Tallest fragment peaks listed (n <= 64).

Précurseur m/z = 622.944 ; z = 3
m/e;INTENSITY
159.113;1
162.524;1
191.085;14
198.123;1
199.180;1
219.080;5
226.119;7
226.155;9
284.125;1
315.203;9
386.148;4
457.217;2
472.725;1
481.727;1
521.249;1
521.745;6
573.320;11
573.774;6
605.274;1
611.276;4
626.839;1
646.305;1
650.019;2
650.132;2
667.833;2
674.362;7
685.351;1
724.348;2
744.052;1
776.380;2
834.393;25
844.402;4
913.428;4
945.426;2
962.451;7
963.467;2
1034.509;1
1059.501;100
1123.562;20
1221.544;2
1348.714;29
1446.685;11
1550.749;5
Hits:
- SMSDPKPLS[Phospho]PTSEDPAK (prob. 0.90)
Formula: C75H124N19O32PS
Theoretical neutral mass: 1865.8118 Da
Share of listed intensity explained: 35%
Precursor neutral mass: 1865.810 Da
Ion assignments: a2 191.085 | b2 219.080 | DPA internal 284.125 | y3 315.203 | y9-H3PO4++ 457.217 | b11++ 611.276 | y6 646.305 | y8 844.402 | y9-H3PO4 913.428 | b11-H3PO4 1123.562 | b11 1221.544 | y13-H3PO4 1348.714 | y13 1446.685 | y15-H3PO4 1550.749
Likely interfering peptide: VSPQC[Carbamidomethyl]TPFGPR [z=2] - y6 674.362 | y7 834.393 | y8 962.451 | y9 1059.501

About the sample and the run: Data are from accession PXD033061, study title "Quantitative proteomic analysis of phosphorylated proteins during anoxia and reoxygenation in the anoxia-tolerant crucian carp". Source species: Carassius carassius. Sample conditions: material: brain; extract: phosphopeptides (TiO2 enrichment). The proteins had been digested by trypsin. Data acquired on Q Exactive.